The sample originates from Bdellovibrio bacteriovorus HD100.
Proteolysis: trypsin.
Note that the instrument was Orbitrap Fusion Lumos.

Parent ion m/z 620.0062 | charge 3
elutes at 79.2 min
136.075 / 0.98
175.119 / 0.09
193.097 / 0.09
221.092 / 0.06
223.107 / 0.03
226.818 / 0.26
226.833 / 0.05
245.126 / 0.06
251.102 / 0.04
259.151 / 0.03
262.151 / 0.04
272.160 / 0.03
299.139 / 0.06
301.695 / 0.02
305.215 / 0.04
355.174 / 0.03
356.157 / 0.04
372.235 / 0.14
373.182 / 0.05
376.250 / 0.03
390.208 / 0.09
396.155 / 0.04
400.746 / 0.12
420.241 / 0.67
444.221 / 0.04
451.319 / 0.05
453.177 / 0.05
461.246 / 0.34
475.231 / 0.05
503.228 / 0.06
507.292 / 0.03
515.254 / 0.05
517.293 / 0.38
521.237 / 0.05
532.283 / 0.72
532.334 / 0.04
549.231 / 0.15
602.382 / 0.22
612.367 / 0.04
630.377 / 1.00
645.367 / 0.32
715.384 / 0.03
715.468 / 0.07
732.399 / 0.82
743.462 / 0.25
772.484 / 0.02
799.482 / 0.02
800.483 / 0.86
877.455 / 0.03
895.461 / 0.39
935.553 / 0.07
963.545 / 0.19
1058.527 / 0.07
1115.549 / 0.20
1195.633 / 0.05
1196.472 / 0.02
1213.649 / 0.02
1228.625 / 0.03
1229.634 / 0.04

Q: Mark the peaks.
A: 175.119 y1, 262.151 y2, 390.208 y3, 461.246 y4, 532.283 y5, 645.367 y6, 732.399 y7, 895.461 y8, 1058.527 y9, 1115.549 y10, 1228.625 y11, 420.241 b1, 517.293 b2, 630.377 b3, 743.462 b4, 800.483 b5, 963.545 b6, 1213.649 b8, 245.126 y2-NH3, 373.182 y3-NH3, 444.221 y4-NH3, 515.254 y5-NH3, 877.455 y8-H2O, 612.367 b3-H2O, 1195.633 b8-H2O, 602.382 a3, 715.468 a4, 772.484 a5, 935.553 a6, 193.097 internal GY-CO, 221.092 internal GY, 223.107 internal YS-CO, 251.102 internal YS, 272.160 internal SIA, 136.075 Imm-Y, 305.215 intact tag, 1229.634 y11 13C

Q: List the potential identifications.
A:
#1 (tmtpro)-DPLLGYYSIAAQSR (0.99)

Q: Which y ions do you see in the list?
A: y1, y2, y3, y4, y5, y6, y7, y8, y9, y10 and y11.